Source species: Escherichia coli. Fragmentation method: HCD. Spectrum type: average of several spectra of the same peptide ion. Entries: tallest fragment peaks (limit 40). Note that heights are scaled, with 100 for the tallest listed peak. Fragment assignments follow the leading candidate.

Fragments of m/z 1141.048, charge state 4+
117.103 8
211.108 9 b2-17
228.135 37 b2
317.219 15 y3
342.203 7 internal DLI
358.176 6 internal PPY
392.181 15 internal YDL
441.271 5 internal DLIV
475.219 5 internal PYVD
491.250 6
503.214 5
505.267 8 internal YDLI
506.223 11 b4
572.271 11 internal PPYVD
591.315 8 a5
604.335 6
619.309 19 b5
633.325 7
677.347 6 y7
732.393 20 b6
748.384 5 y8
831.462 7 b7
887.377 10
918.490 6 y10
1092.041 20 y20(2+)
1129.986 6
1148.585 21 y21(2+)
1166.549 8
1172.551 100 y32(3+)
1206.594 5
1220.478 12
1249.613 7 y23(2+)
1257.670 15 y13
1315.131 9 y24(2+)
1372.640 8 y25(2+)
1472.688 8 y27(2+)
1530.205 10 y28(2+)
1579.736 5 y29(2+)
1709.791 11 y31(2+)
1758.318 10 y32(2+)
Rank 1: VQYDLIVTNPPYVDAEDMSDLPNEYRHEPELGLASGTDGLK - high
Mods: none | Elemental formula: C200H306N50O70S | Calculated monoisotopic mass: 4560.1643 Da | Source protein: Ribosomal protein uL3 glutamine methyltransferase (prmB, P39199) | Order not shown by the fragments: V1-Q2, Y3-D4, T8-N9, P11-Y12, A15-E16, S19-D20, P22-E28, P29-L31, G32-L33, S35-D38, G39-K41